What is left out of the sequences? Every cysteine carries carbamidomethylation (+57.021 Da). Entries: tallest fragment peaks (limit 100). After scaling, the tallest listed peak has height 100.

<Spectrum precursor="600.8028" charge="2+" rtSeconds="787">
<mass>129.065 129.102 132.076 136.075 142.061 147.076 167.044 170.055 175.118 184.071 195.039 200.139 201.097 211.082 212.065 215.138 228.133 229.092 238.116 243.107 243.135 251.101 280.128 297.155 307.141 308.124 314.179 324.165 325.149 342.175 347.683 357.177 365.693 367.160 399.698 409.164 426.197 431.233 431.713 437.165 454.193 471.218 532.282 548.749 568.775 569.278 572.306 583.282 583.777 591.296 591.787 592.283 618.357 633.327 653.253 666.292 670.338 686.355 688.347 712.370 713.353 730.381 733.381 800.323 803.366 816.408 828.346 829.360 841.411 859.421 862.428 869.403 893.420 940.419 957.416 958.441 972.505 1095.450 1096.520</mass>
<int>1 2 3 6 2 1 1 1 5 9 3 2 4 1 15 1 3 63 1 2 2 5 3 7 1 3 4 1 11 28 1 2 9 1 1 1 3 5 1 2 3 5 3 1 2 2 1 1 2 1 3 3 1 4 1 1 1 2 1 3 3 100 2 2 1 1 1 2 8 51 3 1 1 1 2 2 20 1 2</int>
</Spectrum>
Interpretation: NNIEPTTGAQR (confidence 99%)
PTMs: none | Formula: C48H81N17O19 | Intensity explained: 78% | Bonds covered: 7 of 10 | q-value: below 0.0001 | Protein match: PAN domain protein (noah-2, Q9XUE5) | Neutral mass: 1199.591 Da | Residues the ladder does not order: G8-Q10
Assignments:
m/z 175.118: y1
m/z 431.233: y4
m/z 532.282: y5
m/z 633.327: y6
m/z 730.381: y7
m/z 365.693: y7^2
m/z 859.421: y8
m/z 972.505: y9
m/z 229.092: b2
m/z 342.175: b3
m/z 471.218: b4
m/z 712.370: y7-H2O
m/z 713.353: y7-NH3
m/z 357.177: y7-NH3^2
m/z 841.411: y8-H2O
m/z 211.082: b2-H2O
m/z 212.065: b2-NH3
m/z 324.165: b3-H2O
m/z 325.149: b3-NH3
m/z 454.193: b4-NH3
m/z 201.097: a2
m/z 314.179: a3
m/z 591.787: precursor-H2O^2
m/z 592.283: precursor-NH3^2
m/z 129.065: int GA
m/z 200.139: int NI-CO
m/z 215.138: int IE-CO
m/z 228.133: int NI
m/z 243.135: int IE

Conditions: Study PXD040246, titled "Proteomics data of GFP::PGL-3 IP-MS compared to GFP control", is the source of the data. The sample was prepared from Caenorhabditis elegans. Experimental condition: material: embryos; treatment: heat stress (26 °C); extract: GFP-Trap immunoprecipitation. Digestion was done with trypsin. How were the spectra acquired? On Orbitrap Exploris 480, using HCD.